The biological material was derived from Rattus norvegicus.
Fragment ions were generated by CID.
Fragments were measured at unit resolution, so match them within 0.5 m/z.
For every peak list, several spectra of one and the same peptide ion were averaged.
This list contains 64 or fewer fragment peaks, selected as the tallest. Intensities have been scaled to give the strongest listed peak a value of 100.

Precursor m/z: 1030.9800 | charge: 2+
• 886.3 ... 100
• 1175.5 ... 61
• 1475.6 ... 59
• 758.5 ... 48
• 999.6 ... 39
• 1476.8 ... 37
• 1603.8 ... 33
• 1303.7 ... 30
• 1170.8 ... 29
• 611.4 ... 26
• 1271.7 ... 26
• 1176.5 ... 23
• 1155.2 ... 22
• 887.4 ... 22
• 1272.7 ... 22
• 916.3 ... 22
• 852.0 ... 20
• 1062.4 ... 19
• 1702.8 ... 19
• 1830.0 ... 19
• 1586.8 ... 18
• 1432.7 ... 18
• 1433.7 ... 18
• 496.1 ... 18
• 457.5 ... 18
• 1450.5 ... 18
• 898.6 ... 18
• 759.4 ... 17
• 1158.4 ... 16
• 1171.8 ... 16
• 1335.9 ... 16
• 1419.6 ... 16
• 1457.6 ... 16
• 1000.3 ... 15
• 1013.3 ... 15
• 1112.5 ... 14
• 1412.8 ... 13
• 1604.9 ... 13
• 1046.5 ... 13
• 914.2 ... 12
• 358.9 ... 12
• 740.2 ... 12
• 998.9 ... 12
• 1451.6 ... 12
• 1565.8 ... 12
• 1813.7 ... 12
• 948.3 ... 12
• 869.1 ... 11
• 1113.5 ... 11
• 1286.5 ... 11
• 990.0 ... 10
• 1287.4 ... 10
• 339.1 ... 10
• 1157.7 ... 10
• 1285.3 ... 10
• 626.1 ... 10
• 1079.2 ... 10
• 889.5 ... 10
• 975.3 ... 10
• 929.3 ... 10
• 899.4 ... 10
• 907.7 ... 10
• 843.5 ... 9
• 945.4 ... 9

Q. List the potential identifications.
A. MVQVQGM[Oxidation]TGNIQFDTYGR [99%]

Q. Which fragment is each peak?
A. 496.1 y_4 | 611.4 y_5 | 758.5 y_6 | 886.3 y_7 | 999.6 y_8 | 1170.8 y_10 | 1271.7 y_11 | 1475.6 y_13 | 1603.8 y_14 | 1702.8 y_15 | 852.0 y_15++ | 916.3 y_16++ | 1062.4 b_10 | 1175.5 b_11 | 1303.7 b_12 | 1565.8 b_14 | 1830.0 b_16 | 1586.8 y_14-NH3 | 1157.7 b_11-H2O | 1432.7 b_13-H2O | 759.4 y_6 13C | 887.4 y_7 13C | 1171.8 y_10 13C | 1176.5 b_11 13C | 1272.7 y_11 13C | 1604.9 y_14 13C

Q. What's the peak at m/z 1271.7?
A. m/z 1271.7 = y_11; the last 11 residues (TGNIQFDTYGR), charge 1+.

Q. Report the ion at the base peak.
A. The m/z 886.3 peak is y_7, meaning the last 7 residues (QFDTYGR), charge 1+.

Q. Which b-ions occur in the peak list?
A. b10, b11, b12, b14 and b16.

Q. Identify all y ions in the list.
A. y4, y5, y6, y7, y8, y10, y11, y13, y14, y15 and y16.